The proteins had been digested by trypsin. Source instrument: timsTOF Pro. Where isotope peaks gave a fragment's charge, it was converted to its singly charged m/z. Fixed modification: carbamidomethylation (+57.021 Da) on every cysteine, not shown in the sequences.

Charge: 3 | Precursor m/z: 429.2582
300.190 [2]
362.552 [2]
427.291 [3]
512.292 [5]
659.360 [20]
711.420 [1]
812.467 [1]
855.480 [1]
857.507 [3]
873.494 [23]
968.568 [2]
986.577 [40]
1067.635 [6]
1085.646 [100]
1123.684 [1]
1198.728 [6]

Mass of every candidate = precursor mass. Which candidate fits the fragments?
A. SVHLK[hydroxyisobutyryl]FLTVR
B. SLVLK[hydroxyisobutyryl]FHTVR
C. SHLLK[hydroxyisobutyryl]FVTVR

Option B, SLVLK[hydroxyisobutyryl]FHTVR. How many b and y ions does each candidate match? 1 for A, 7 for B and 2 for C.

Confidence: 90%
Explained peaks: {"1085.65": "y8", "986.58": "y7", "873.49": "y6", "659.36": "y5", "1198.73": "y9", "1067.64": "y8-H2O", "512.29": "y4", "427.29": "internal VLK[hydroxyisobutyryl]", "362.55": "y8^3+", "300.19": "b3", "968.57": "y7-H2O", "855.48": "y6-H2O"}